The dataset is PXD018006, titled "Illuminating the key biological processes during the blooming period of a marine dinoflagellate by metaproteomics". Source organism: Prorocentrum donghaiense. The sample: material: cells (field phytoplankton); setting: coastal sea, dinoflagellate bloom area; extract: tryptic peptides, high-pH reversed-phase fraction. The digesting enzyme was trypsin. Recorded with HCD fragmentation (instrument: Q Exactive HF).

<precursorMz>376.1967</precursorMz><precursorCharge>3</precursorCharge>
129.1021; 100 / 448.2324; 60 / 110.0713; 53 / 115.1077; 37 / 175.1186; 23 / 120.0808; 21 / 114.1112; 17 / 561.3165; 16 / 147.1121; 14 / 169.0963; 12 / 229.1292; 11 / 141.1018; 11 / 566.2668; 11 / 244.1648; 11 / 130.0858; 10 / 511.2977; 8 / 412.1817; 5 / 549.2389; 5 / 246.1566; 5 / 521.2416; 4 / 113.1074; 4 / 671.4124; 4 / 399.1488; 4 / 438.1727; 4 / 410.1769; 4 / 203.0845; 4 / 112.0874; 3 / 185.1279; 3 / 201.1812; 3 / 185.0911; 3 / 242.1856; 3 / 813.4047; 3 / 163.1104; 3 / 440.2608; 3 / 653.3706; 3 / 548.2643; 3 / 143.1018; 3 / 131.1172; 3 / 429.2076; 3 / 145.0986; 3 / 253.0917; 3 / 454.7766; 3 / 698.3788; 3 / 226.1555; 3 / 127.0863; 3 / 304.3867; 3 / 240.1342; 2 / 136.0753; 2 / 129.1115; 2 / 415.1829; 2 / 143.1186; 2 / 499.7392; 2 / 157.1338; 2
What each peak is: y1 at 175.1186 | y2 at 246.1566 | y4 at 448.2324 | y5 at 561.3165 | y6 at 698.3788 | y7 at 813.4047 | y9^2 at 499.7392 | b4 at 429.2076 | b5 at 566.2668 | y2-NH3 at 229.1292 | b4-NH3 at 412.1817 | b5-NH3 at 549.2389 | internal ANDH at 438.1727 | H immonium at 110.0713 | R-NH3 immonium at 112.0874 | R immonium at 129.1115
Top candidate: KANDHLAMAR
How sure: 0.99
Modified residues: none
Chemical formula: C46H79N17O14S
Monoisotopic mass: 1125.5713 Da
Intensity explained: 39%
Backbone bonds with an ion: 7 of 9
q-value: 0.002
Protein: Uncharacterized protein (PCOR1329_LOCUS72656, A0ABN9X593)
Location: 592-601
Neutral mass: 1125.568 Da